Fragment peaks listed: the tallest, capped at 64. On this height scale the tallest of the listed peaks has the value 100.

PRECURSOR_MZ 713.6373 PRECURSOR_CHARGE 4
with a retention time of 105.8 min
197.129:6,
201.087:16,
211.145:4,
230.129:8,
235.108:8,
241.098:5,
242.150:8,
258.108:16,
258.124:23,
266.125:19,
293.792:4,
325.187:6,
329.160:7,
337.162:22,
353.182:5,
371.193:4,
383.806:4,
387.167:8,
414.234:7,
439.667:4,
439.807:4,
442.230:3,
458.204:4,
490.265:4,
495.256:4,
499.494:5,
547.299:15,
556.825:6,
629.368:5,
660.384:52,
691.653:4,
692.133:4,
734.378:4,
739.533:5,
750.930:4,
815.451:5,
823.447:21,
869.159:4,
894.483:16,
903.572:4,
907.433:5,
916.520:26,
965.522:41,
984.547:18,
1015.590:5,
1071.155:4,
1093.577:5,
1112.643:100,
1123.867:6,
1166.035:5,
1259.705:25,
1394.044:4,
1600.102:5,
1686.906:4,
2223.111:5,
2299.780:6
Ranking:
1. GHAAPILYAAWAEAGLFPVSDLANLRK, 0.99
Chemical formula: C133H203N35O35; Theoretical neutral mass: 2850.5181 Da; Mass error: +0.7 ppm; Intensity explained: 76%; Cleavages seen: 13 of 26; Residues the ladder does not order: G1-A3, P5-I6, W11-A12, A14-L16, S20-K27
Peak identities: 197.13: internal PV, 201.09: internal AE, 211.15: internal PI, 230.13: internal AW-CO, 235.11: internal YA, 242.15: internal AGL, 258.11: internal EAG, 258.12: internal AW, 266.13: b3, 329.16: internal AAW, 337.16: b4, 371.19: internal EAGL, 387.17: internal WAE, 458.20: internal AWAE, 547.30: b6, 556.83: y10++, 629.37: internal PILYAA, 660.38: b7, 750.93: y14++, 815.45: y15++, 823.45: b8, 894.48: b9, 916.52: y8, 965.52: b10, 1015.59: y9, 1112.64: y10, 1259.71: y11

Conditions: The digest was prepared with trypsin. Mass spectrometer: Q Exactive.